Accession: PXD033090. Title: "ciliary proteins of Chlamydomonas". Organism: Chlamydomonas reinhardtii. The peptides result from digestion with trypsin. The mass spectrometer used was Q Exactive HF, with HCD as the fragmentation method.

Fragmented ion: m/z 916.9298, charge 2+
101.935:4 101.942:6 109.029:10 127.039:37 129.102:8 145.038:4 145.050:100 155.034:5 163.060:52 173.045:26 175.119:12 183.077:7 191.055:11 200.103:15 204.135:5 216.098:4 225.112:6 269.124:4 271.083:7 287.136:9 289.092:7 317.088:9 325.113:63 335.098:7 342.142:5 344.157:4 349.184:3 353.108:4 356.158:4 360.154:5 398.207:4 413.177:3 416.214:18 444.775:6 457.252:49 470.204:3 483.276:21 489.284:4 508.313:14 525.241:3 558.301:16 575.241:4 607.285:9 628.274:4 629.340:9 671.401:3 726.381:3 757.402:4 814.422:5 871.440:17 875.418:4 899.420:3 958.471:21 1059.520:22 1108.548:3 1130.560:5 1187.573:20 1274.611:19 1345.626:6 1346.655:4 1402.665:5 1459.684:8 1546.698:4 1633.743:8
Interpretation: AQSSGGASGATSGGGAATPGGAR
P(correct): 99%
Theoretical neutral mass: 1831.8409 Da; Error: +2.3 ppm; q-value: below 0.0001; Protein match: Uncharacterized protein (CHLRE_01g046324v5, A0A2K3E7R8); Location: 864-886; Species: Chlamydomonas reinhardtii; Measured neutral mass: 1831.845 Da; Residues whose order the peaks leave open: A1-Q2, G15-A16, P19-A22
Ion assignments: 175.119: y1 | 457.252: y5 | 558.301: y6 | 629.340: y7 | 757.402: y9 | 814.422: y10 | 871.440: y11 | 958.471: y12 | 1059.520: y13 | 1130.560: y14 | 1187.573: y15 | 1274.611: y16 | 1345.626: y17 | 1402.665: y18 | 1459.684: y19 | 1546.698: y20 | 1633.743: y21 | 200.103: b2 | 287.136: b3 | 183.077: b2-17 | 269.124: b3-18 | 356.158: b4-18 | 413.177: b5-18 | 470.204: b6-18 | 628.274: b8-18 | 216.098: internal GAS | 360.154: internal QSSG